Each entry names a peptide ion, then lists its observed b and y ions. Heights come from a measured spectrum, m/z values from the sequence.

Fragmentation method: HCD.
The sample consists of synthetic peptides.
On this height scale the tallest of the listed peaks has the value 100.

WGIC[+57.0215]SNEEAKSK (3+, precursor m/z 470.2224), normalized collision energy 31
<pre>
147.113 89 = y1
234.145 71 = y2
244.108 34 = b2
357.192 26 = b3
362.240 29 = y3
517.223 12 = b4
526.737 100 = y9++
562.320 64 = y5
583.280 36 = y10++
611.790 73 = y11++
691.362 31 = y6
805.405 20 = y7
892.437 33 = y8
1052.468 21 = y9
</pre>

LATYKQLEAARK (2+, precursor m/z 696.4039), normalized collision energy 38
<pre>
147.113 7 = y1
185.128 48 = b2
286.176 32 = b3
303.214 5 = y2
374.251 4 = y3
408.240 6 = y7++
445.288 23 = y4
472.288 17 = y8++
553.819 6 = y9++
574.331 22 = y5
604.343 5 = y10++
639.862 10 = y11++
687.415 57 = y6
705.393 6 = b6
815.473 100 = y7
943.568 48 = y8
1106.632 22 = y9
1207.679 18 = y10
1278.716 3 = y11
</pre>

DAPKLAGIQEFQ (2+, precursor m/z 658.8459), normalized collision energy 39
<pre>
147.076 100 = y1
187.071 6 = b2
284.124 3 = b3
294.145 40 = y2
383.727 1 = b8++
412.219 3 = b4
423.187 1 = y3
525.303 11 = b5
551.246 1 = y4
596.340 9 = b6
653.362 12 = b7
766.446 8 = b8
894.504 3 = b9
1023.547 4 = b10
</pre>

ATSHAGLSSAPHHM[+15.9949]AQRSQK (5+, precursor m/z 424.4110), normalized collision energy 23
<pre>
173.092 34 = b2
412.540 100 = y10+++
465.230 44 = y12+++
494.241 75 = y13+++
501.251 35 = y8++
550.943 34 = y15+++
574.622 45 = y16+++
618.307 90 = y10++
620.308 40 = y17+++
638.326 19 = b7
653.825 17 = y11++
697.341 20 = y12++
740.857 41 = y13++
</pre>

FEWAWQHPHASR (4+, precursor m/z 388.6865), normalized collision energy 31
<pre>
175.119 30 = y1
235.627 13 = y4++
262.151 26 = y2
277.118 10 = b2
284.154 31 = y5++
333.188 21 = y3
352.683 8 = y6++
416.712 3 = y7++
463.198 3 = b3
470.247 20 = y4
509.752 7 = y8++
545.271 10 = y9++
567.300 100 = y5
704.359 18 = y6
832.417 7 = y7
</pre>

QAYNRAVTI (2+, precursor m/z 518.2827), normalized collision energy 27
<pre>
132.102 30 = y1
200.103 18 = b2
233.150 100 = y2
332.218 2 = y3
352.677 3 = b6++
363.166 4 = b3
402.212 7 = b7++
418.735 2 = y7++
452.735 23 = b8++
559.356 5 = y5
633.310 2 = b5
673.399 18 = y6
704.347 7 = b6
803.416 46 = b7
836.462 62 = y7
904.464 10 = b8
907.500 15 = y8
</pre>